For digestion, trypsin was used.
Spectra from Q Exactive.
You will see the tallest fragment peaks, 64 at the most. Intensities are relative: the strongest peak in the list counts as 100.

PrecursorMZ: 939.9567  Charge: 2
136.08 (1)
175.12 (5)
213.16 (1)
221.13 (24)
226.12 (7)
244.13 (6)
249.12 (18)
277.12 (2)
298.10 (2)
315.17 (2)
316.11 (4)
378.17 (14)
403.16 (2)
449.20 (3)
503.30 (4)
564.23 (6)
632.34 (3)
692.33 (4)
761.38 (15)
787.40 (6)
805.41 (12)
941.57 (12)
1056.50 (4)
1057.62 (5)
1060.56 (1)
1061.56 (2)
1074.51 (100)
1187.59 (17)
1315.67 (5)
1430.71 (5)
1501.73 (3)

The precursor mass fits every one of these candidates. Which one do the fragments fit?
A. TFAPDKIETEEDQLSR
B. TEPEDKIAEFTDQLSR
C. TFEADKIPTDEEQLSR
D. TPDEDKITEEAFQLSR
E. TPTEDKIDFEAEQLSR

C, that is, TFEADKIPTDEEQLSR. b and y ions matched to peaks: 3 for A, 2 for B, 14 for C, 2 for D and 3 for E.

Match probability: 0.99
What each peak is:
mz,ion
1074.51,y9
221.13,a2
249.12,b2
1187.59,y10
761.38,y6
378.17,b3
805.41,b7
244.13,int DK
564.23,b5
787.40,b7-18
1430.71,y12
175.12,y1
1315.67,y11
692.33,b6
503.30,y4
316.11,int EAD
1056.50,y9-18
449.20,b4
632.34,y5
315.17,int ADK
298.10,int EAD-18
277.12,int FE